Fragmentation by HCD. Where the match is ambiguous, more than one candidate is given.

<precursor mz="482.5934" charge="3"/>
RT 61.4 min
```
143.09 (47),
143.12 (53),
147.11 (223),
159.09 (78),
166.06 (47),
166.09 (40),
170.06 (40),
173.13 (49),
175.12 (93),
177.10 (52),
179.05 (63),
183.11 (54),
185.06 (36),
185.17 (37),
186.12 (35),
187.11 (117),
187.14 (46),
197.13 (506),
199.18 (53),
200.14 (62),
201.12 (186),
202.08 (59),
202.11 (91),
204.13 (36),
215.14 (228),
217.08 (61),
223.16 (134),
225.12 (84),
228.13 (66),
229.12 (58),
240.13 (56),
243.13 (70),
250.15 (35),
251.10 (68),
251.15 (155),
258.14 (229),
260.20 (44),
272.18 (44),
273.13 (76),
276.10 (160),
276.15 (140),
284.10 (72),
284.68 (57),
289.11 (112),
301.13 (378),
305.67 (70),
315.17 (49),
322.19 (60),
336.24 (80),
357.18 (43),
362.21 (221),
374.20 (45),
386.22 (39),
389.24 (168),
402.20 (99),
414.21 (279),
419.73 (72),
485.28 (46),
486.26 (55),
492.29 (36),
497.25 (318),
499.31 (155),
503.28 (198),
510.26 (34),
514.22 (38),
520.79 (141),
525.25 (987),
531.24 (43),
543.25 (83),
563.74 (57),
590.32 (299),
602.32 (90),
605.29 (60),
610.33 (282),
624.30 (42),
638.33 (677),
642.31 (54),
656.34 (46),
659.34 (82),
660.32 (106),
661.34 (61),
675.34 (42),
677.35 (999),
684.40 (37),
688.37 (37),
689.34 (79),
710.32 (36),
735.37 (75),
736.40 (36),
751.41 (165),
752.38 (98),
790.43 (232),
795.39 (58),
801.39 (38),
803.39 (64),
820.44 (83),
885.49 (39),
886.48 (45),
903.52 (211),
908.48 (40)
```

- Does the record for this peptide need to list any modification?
  No modifications to list.

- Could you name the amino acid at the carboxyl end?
  Lysine, symbol K.

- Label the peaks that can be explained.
  677.35 (y6+); 525.25 (b4-H2O+); 638.33 (b5-H2O+); 301.13 (internal-YH); 590.32 (y5+); 414.21 (internal-LYH); 790.43 (y7+); 258.14 (y2-H2O+); 215.14 (a2+); 147.11 (y1+); 903.52 (y8+); 503.28 (y4+); 201.12 (internal-IS); 389.24 (y3+); 751.41 (b6-H2O+); 251.15 (internal-HI); 520.79 (y9++); 276.15 (y2+); 223.16 (internal-HI-CO); 289.11 (internal-SSN); 660.32 (y6-NH3+); 402.20 (internal-ISSN); 602.32 (y10++); 225.12 (b2-H2O+); 543.25 (b4+); 659.34 (y6-H2O+); 273.13 (internal-YH-CO); 419.73 (b7-H2O++); 243.13 (b2+); 228.13 (internal-NL); 200.14 (internal-NL-CO); 202.08 (internal-SN); 486.26 (y4-NH3+); 183.11 (internal-IS-H2O); 173.13 (internal-IS-CO); 315.17 (internal-SNL); 656.34 (b5+); 886.48 (y8-NH3+); 357.18 (internal-NLE)

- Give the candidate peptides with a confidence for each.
  - ELYHIISSNLEK: 0.99

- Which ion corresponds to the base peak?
  Peak m/z 677.35 -> y6+: the last 6 residues (SSNLEK), charge 1+.

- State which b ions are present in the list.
  b2, b4 and b5.

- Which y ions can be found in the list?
  y1, y2, y3, y4, y5, y6, y7, y8, y9 and y10.